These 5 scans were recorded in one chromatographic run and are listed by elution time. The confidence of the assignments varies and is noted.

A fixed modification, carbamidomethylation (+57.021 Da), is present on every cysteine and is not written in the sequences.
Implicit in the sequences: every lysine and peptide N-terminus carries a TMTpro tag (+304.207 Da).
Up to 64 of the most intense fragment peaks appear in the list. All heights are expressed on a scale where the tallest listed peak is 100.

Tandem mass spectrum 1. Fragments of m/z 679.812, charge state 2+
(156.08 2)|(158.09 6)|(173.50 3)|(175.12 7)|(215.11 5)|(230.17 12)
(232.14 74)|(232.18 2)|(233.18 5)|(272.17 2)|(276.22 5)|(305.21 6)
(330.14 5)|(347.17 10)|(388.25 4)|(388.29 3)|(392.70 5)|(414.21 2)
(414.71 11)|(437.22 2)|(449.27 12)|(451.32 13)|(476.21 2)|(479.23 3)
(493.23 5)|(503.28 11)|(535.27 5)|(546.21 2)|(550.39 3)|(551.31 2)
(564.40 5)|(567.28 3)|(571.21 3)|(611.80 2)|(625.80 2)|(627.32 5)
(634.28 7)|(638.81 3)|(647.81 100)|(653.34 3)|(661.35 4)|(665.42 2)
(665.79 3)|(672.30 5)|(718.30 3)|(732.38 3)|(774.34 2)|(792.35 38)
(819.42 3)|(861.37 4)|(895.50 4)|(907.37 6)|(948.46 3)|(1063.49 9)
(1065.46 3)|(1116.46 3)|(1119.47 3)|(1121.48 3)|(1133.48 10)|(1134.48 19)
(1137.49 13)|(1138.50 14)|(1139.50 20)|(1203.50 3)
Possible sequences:
- M[Oxidation]DGTASEDGR, probability 99%
Peak labels:
(156.08 2) <unassigned>|(158.09 6) <y1-NH3+>|(173.50 3) <unassigned>|(175.12 7) <y1+>|(215.11 5) <y2-NH3+>|(230.17 12) <unassigned>
(232.14 74) <y2+>|(232.18 2) <unassigned>|(233.18 5) <unassigned>|(272.17 2) <unassigned>|(276.22 5) <unassigned>|(305.21 6) <whole tag>
(330.14 5) <y3-NH3+>|(347.17 10) <y3+>|(388.25 4) <unassigned>|(388.29 3) <unassigned>|(392.70 5) <unassigned>|(414.21 2) <unassigned>
(414.71 11) <unassigned>|(437.22 2) <unassigned>|(449.27 12) <unassigned>|(451.32 13) <unassigned>|(476.21 2) <y4+>|(479.23 3) <unassigned>
(493.23 5) <unassigned>|(503.28 11) <b2-CH4SO+>|(535.27 5) <unassigned>|(546.21 2) <y5-NH3+>|(550.39 3) <unassigned>|(551.31 2) <unassigned>
(564.40 5) <unassigned>|(567.28 3) <b2+>|(571.21 3) <unassigned>|(611.80 2) <unassigned>|(625.80 2) <unassigned>|(627.32 5) <unassigned>
(634.28 7) <y6+>|(638.81 3) <unassigned>|(647.81 100) <prec-CH4SO++>|(653.34 3) <unassigned>|(661.35 4) <b4-CH4SO+>|(665.42 2) <unassigned>
(665.79 3) <unassigned>|(672.30 5) <unassigned>|(718.30 3) <y7-NH3+>|(732.38 3) <b5-CH4SO+>|(774.34 2) <y8-H2O+>|(792.35 38) <y8+>
(819.42 3) <b6-CH4SO+>|(861.37 4) <unassigned>|(895.50 4) <unassigned>|(907.37 6) <y9+>|(948.46 3) <b7-CH4SO+>|(1063.49 9) <b8-CH4SO+>
(1065.46 3) <unassigned>|(1116.46 3) <unassigned>|(1119.47 3) <unassigned>|(1121.48 3) <unassigned>|(1133.48 10) <unassigned>|(1134.48 19) <unassigned>
(1137.49 13) <unassigned>|(1138.50 14) <unassigned>|(1139.50 20) <unassigned>|(1203.50 3) <unassigned>

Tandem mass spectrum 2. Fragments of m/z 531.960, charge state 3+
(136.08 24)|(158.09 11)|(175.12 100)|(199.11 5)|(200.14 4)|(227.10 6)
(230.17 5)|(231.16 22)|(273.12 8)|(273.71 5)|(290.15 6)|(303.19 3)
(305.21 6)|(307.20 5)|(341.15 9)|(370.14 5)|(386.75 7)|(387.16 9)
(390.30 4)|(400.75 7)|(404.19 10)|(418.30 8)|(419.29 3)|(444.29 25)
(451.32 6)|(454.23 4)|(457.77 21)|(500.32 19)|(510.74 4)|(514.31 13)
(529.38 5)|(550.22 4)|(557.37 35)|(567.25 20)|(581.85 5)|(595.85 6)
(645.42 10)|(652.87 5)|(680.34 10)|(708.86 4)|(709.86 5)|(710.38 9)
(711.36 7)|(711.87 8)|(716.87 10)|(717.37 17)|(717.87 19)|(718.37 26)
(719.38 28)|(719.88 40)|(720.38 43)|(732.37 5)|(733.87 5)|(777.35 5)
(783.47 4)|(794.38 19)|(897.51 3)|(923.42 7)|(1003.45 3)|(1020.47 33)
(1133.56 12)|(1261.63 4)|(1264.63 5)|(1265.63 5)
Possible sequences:
- RLPENLYNDR, probability 99%
Peak labels:
(136.08 24) <imm(Y)>|(158.09 11) <y1-NH3+>|(175.12 100) <y1+>|(199.11 5) <int(PE-CO)>|(200.14 4) <unassigned>|(227.10 6) <int(PE)>
(230.17 5) <unassigned>|(231.16 22) <b1++>|(273.12 8) <y2-NH3+>|(273.71 5) <unassigned>|(290.15 6) <y2+>|(303.19 3) <unassigned>
(305.21 6) <whole tag>|(307.20 5) <unassigned>|(341.15 9) <int(PEN)>|(370.14 5) <unassigned>|(386.75 7) <unassigned>|(387.16 9) <y3-NH3+>
(390.30 4) <unassigned>|(400.75 7) <b4++>|(404.19 10) <y3+>|(418.30 8) <unassigned>|(419.29 3) <unassigned>|(444.29 25) <unassigned>
(451.32 6) <unassigned>|(454.23 4) <int(LPEN)>|(457.77 21) <b5++>|(500.32 19) <unassigned>|(510.74 4) <y8++>|(514.31 13) <b6++>
(529.38 5) <unassigned>|(550.22 4) <y4-NH3+>|(557.37 35) <b2-NH3+>|(567.25 20) <y4+>|(581.85 5) <unassigned>|(595.85 6) <b7++>
(645.42 10) <unassigned>|(652.87 5) <b8++>|(680.34 10) <y5+>|(708.86 4) <unassigned>|(709.86 5) <unassigned>|(710.38 9) <b9++>
(711.36 7) <unassigned>|(711.87 8) <unassigned>|(716.87 10) <unassigned>|(717.37 17) <unassigned>|(717.87 19) <unassigned>|(718.37 26) <unassigned>
(719.38 28) <unassigned>|(719.88 40) <unassigned>|(720.38 43) <unassigned>|(732.37 5) <unassigned>|(733.87 5) <unassigned>|(777.35 5) <y6-NH3+>
(783.47 4) <b4-NH3+>|(794.38 19) <y6+>|(897.51 3) <b5-NH3+>|(923.42 7) <y7+>|(1003.45 3) <y8-NH3+>|(1020.47 33) <y8+>
(1133.56 12) <y9+>|(1261.63 4) <unassigned>|(1264.63 5) <unassigned>|(1265.63 5) <unassigned>

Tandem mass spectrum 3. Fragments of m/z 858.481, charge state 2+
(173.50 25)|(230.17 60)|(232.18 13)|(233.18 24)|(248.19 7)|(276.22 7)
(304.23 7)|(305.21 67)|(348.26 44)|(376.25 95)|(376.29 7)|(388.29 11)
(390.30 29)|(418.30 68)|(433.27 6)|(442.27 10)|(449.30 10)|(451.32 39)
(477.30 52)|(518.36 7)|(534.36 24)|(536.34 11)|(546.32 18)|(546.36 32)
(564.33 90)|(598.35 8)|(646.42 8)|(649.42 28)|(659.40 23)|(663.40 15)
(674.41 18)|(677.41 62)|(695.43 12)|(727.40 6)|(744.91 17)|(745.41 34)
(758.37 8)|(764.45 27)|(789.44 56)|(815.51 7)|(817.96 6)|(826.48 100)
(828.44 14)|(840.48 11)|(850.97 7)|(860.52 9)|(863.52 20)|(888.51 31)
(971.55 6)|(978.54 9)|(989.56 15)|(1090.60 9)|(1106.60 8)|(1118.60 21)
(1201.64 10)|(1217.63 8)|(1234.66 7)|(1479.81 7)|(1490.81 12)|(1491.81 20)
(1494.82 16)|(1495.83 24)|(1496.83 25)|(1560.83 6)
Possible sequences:
- LQQDVTEM[Oxidation]K, probability 99%
Peak labels:
(173.50 25) <unassigned>|(230.17 60) <unassigned>|(232.18 13) <unassigned>|(233.18 24) <unassigned>|(248.19 7) <unassigned>|(276.22 7) <unassigned>
(304.23 7) <unassigned>|(305.21 67) <whole tag>|(348.26 44) <unassigned>|(376.25 95) <unassigned>|(376.29 7) <unassigned>|(388.29 11) <unassigned>
(390.30 29) <a1+>|(418.30 68) <b1+>|(433.27 6) <unassigned>|(442.27 10) <unassigned>|(449.30 10) <unassigned>|(451.32 39) <y1+>
(477.30 52) <unassigned>|(518.36 7) <a2+>|(534.36 24) <y2-CH4SO+>|(536.34 11) <unassigned>|(546.32 18) <unassigned>|(546.36 32) <b2+>
(564.33 90) <unassigned>|(598.35 8) <y2+>|(646.42 8) <a3+>|(649.42 28) <unassigned>|(659.40 23) <unassigned>|(663.40 15) <y3-CH4SO+>
(674.41 18) <b3+>|(677.41 62) <unassigned>|(695.43 12) <unassigned>|(727.40 6) <y3+>|(744.91 17) <unassigned>|(745.41 34) <unassigned>
(758.37 8) <unassigned>|(764.45 27) <y4-CH4SO+>|(789.44 56) <b4+>|(815.51 7) <unassigned>|(817.96 6) <unassigned>|(826.48 100) <prec-CH4SO++>
(828.44 14) <y4+>|(840.48 11) <unassigned>|(850.97 7) <unassigned>|(860.52 9) <a5+>|(863.52 20) <y5-CH4SO+>|(888.51 31) <b5+>
(971.55 6) <b6-H2O+>|(978.54 9) <y6-CH4SO+>|(989.56 15) <b6+>|(1090.60 9) <a7+>|(1106.60 8) <y7-CH4SO+>|(1118.60 21) <b7+>
(1201.64 10) <b8-CH4SO+>|(1217.63 8) <unassigned>|(1234.66 7) <y8-CH4SO+>|(1479.81 7) <unassigned>|(1490.81 12) <unassigned>|(1491.81 20) <unassigned>
(1494.82 16) <unassigned>|(1495.83 24) <unassigned>|(1496.83 25) <unassigned>|(1560.83 6) <unassigned>

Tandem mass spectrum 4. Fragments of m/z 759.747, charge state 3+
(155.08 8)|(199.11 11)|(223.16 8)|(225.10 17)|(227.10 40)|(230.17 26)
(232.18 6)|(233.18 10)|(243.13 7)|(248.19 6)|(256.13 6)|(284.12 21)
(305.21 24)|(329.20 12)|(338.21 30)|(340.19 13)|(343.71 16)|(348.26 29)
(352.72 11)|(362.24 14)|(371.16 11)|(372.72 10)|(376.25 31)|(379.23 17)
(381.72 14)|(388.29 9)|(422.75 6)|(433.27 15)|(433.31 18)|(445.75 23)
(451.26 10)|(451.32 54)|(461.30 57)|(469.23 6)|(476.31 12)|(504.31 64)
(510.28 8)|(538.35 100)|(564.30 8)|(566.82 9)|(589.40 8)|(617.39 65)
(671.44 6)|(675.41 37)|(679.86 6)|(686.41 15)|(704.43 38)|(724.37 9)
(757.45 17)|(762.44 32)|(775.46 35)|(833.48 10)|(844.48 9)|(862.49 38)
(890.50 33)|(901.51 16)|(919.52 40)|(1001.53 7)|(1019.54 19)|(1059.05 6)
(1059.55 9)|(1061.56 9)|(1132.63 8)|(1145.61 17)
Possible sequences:
- AGAISASGPELEGASHSK, probability 99%
Peak labels:
(155.08 8) <int(GP)>|(199.11 11) <int(PE-CO)>|(223.16 8) <unassigned>|(225.10 17) <int(SH)>|(227.10 40) <int(PE)>|(230.17 26) <unassigned>
(232.18 6) <unassigned>|(233.18 10) <unassigned>|(243.13 7) <int(EL)>|(248.19 6) <unassigned>|(256.13 6) <unassigned>|(284.12 21) <int(GPE)>
(305.21 24) <whole tag>|(329.20 12) <y3-H2O++>|(338.21 30) <y3++>|(340.19 13) <int(PEL)>|(343.71 16) <unassigned>|(348.26 29) <a1+>
(352.72 11) <unassigned>|(362.24 14) <unassigned>|(371.16 11) <int(SGPE)>|(372.72 10) <y4-H2O++>|(376.25 31) <b1+>|(379.23 17) <unassigned>
(381.72 14) <y4++>|(388.29 9) <unassigned>|(422.75 6) <unassigned>|(433.27 15) <b2+>|(433.31 18) <y1-H2O+>|(445.75 23) <y6++>
(451.26 10) <unassigned>|(451.32 54) <y1+>|(461.30 57) <unassigned>|(469.23 6) <int(PELE)>|(476.31 12) <a3+>|(504.31 64) <b3+>
(510.28 8) <y7++>|(538.35 100) <y2+>|(564.30 8) <unassigned>|(566.82 9) <y8++>|(589.40 8) <a4+>|(617.39 65) <b4+>
(671.44 6) <unassigned>|(675.41 37) <y3+>|(679.86 6) <y10++>|(686.41 15) <b5-H2O+>|(704.43 38) <b5+>|(724.37 9) <unassigned>
(757.45 17) <b6-H2O+>|(762.44 32) <y4+>|(775.46 35) <b6+>|(833.48 10) <y5+>|(844.48 9) <b7-H2O+>|(862.49 38) <b7+>
(890.50 33) <y6+>|(901.51 16) <b8-H2O+>|(919.52 40) <b8+>|(1001.53 7) <y7-H2O+>|(1019.54 19) <y7+>|(1059.05 6) <unassigned>
(1059.55 9) <unassigned>|(1061.56 9) <unassigned>|(1132.63 8) <y8+>|(1145.61 17) <b10+>

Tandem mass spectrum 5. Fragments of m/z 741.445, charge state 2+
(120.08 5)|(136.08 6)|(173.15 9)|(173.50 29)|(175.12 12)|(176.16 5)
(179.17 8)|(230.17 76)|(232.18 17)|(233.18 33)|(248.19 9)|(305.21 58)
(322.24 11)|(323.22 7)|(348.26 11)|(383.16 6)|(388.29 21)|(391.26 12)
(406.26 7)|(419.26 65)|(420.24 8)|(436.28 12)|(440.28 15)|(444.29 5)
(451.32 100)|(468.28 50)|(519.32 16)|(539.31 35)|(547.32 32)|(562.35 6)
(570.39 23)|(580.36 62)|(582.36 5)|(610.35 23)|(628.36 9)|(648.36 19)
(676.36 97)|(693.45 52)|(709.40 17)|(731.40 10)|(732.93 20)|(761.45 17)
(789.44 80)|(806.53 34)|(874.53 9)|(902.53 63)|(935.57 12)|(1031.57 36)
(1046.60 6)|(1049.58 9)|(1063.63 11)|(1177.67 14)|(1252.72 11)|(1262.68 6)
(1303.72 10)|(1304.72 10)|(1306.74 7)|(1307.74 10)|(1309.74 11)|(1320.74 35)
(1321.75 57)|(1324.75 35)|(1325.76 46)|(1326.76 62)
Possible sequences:
- NQELLEK, probability 50%
- NQEILEK, probability 50%
Peak labels, taking the likeliest candidate:
(120.08 5) <unassigned>|(136.08 6) <unassigned>|(173.15 9) <unassigned>|(173.50 29) <unassigned>|(175.12 12) <unassigned>|(176.16 5) <unassigned>
(179.17 8) <unassigned>|(230.17 76) <unassigned>|(232.18 17) <unassigned>|(233.18 33) <unassigned>|(248.19 9) <unassigned>|(305.21 58) <whole tag>
(322.24 11) <unassigned>|(323.22 7) <unassigned>|(348.26 11) <unassigned>|(383.16 6) <unassigned>|(388.29 21) <unassigned>|(391.26 12) <a1+>
(406.26 7) <unassigned>|(419.26 65) <b1+>|(420.24 8) <unassigned>|(436.28 12) <unassigned>|(440.28 15) <unassigned>|(444.29 5) <unassigned>
(451.32 100) <y1+>|(468.28 50) <unassigned>|(519.32 16) <a2+>|(539.31 35) <unassigned>|(547.32 32) <b2+>|(562.35 6) <y2-H2O+>
(570.39 23) <unassigned>|(580.36 62) <y2+>|(582.36 5) <unassigned>|(610.35 23) <unassigned>|(628.36 9) <unassigned>|(648.36 19) <a3+>
(676.36 97) <b3+>|(693.45 52) <y3+>|(709.40 17) <unassigned>|(731.40 10) <unassigned>|(732.93 20) <prec-NH3++>|(761.45 17) <a4+>
(789.44 80) <b4+>|(806.53 34) <y4+>|(874.53 9) <a5+>|(902.53 63) <b5+>|(935.57 12) <y5+>|(1031.57 36) <b6+>
(1046.60 6) <y6-NH3+>|(1049.58 9) <unassigned>|(1063.63 11) <y6+>|(1177.67 14) <unassigned>|(1252.72 11) <unassigned>|(1262.68 6) <unassigned>
(1303.72 10) <unassigned>|(1304.72 10) <unassigned>|(1306.74 7) <unassigned>|(1307.74 10) <unassigned>|(1309.74 11) <unassigned>|(1320.74 35) <unassigned>
(1321.75 57) <unassigned>|(1324.75 35) <unassigned>|(1325.76 46) <unassigned>|(1326.76 62) <unassigned>

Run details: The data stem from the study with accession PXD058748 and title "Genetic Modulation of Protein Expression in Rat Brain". In terms of species, the sample is from Rattus norvegicus. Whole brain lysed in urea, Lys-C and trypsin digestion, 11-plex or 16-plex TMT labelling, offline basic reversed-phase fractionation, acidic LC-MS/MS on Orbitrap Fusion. Recorded for this sample: material: whole brain. The peptides result from digestion with trypsin. Tandem mass spectra were obtained on Orbitrap Fusion by means of HCD fragmentation.